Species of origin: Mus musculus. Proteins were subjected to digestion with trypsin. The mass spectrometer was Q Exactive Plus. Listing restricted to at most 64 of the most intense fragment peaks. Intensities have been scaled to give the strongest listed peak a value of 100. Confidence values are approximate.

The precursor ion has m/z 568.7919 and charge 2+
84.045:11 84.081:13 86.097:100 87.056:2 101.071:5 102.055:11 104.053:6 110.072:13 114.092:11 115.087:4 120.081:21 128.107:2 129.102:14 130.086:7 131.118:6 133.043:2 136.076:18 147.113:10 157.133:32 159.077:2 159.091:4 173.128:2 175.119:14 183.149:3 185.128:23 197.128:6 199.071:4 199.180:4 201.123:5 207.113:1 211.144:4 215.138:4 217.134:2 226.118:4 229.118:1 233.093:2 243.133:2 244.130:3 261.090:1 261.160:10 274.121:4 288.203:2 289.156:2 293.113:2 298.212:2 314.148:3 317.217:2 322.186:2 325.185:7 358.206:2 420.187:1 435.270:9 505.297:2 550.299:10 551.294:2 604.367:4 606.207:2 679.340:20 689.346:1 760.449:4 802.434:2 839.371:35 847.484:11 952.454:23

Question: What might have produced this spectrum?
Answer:
* ALLC(cam)EDLFR (99%)

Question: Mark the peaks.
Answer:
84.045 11 immonium E-H2O
84.081 13 n/a
86.097 100 immonium L/I
87.056 2 n/a
101.071 5 n/a
102.055 11 immonium E
104.053 6 n/a
110.072 13 n/a
114.092 11 n/a
115.087 4 n/a
120.081 21 immonium F
128.107 2 n/a
129.102 14 n/a
130.086 7 n/a
131.118 6 n/a
133.043 2 immonium C(cam)
136.076 18 n/a
147.113 10 n/a
157.133 32 a2
159.077 2 n/a
159.091 4 n/a
173.128 2 n/a
175.119 14 y1
183.149 3 n/a
185.128 23 b2
197.128 6 n/a
199.071 4 n/a
199.180 4 n/a
201.123 5 int. DL-CO
207.113 1 n/a
211.144 4 n/a
215.138 4 n/a
217.134 2 n/a
226.118 4 n/a
229.118 1 int. DL
233.093 2 n/a
243.133 2 n/a
244.130 3 n/a
261.090 1 n/a
261.160 10 int. LF
274.121 4 int. LC(cam)
288.203 2 n/a
289.156 2 n/a
293.113 2 n/a
298.212 2 b3
314.148 3 n/a
317.217 2 n/a
322.186 2 y2
325.185 7 n/a
358.206 2 n/a
420.187 1 y6++
435.270 9 y3
505.297 2 n/a
550.299 10 y4
551.294 2 n/a
604.367 4 n/a
606.207 2 n/a
679.340 20 y5
689.346 1 n/a
760.449 4 n/a
802.434 2 n/a
839.371 35 y6
847.484 11 n/a
952.454 23 y7

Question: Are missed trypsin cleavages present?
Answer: No, none.

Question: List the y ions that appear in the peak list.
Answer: y1, y2, y3, y4, y5, y6 and y7.

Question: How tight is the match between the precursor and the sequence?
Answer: The m/z should be 568.7921 in theory, so the error is -0.3 ppm.